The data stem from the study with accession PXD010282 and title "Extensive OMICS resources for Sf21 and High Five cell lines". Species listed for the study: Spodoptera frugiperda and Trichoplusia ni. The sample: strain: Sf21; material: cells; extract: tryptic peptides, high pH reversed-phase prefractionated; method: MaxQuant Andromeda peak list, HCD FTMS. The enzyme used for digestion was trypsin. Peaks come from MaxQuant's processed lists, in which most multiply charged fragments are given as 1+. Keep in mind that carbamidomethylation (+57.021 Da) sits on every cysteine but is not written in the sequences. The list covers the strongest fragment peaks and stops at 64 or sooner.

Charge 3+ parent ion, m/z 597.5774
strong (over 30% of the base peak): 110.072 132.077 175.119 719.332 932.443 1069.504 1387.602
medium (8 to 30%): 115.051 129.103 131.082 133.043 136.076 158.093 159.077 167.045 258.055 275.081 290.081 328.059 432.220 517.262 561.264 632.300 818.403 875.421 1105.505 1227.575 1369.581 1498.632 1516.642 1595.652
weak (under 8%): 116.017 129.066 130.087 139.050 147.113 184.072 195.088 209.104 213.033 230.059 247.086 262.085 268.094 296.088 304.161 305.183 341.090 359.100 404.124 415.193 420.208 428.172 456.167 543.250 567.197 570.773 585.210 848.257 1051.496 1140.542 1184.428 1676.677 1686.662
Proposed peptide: NCECSAHGGVSAEQER, probability 99%
Modifications: only the fixed ones; Explained intensity: 75%; Residues whose order the peaks leave open: none
Annotated peaks: y9 = 932.443; y10 = 1069.504; H immonium = 110.072; y6 = 719.332; y13 = 1387.602; y1 = 175.119; y8 = 875.421; y4 = 561.264; y5 = 632.300; y3 = 432.220; y14-H2O = 1498.632; b2 = 275.081; C(cam) immonium = 133.043; y12 = 1227.575; y14 = 1516.642; y13-H2O = 1369.581; internal GG = 115.051; y7 = 818.403; b2-NH3 = 258.055; y1-NH3 = 158.093; internal SA-CO = 131.082; internal SA = 159.077; internal CE = 290.081; internal HG = 195.088; internal AH = 209.104; y2 = 304.161; internal CE-CO = 262.085; a2 = 247.086; y10-H2O = 1051.496; y4-H2O = 543.250; y11 = 1140.542; y11^2+ = 570.773; y15 = 1676.677; internal CSAH = 456.167; y3-NH3 = 415.193; b3 = 404.124